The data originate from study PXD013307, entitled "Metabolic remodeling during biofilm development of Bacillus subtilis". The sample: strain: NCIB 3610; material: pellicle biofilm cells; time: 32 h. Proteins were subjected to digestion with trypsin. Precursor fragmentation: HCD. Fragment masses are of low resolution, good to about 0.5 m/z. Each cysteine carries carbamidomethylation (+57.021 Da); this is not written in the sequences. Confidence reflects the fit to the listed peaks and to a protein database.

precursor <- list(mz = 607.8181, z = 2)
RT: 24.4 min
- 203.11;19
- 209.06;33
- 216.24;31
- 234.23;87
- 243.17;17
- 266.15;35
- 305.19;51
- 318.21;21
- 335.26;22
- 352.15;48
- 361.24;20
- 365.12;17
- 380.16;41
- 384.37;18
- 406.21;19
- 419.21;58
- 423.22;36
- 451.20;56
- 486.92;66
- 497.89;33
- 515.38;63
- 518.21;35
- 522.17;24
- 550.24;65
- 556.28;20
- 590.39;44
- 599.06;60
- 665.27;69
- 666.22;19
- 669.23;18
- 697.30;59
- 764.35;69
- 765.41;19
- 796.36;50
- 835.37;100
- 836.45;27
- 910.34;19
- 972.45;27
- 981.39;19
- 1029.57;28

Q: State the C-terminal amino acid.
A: Lysine, written K.

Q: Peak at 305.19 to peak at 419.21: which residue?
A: The spacing of 114.02 matches asparagine (N), whose residue mass is 114.04.

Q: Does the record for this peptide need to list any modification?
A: No, there is none to report.

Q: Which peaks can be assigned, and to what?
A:
835.37: y8
234.23: y2
764.35: y7
665.27: y6
486.92: y9++
550.24: b6
515.38: y10++
599.06: p-H2O++
697.30: b7
419.21: y4
451.20: b5
305.19: y3
796.36: b8
352.15: a4
380.16: b4
423.22: a5
518.21: y5
1029.57: y10
972.45: y9
836.45: y8 13C
910.34: b9
765.41: y7 13C
666.22: y6 13C
981.39: b10
243.17: b3

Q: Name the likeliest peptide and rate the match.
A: GQGHAVFVNASK
Certainty: near certain
Runners-up: n/a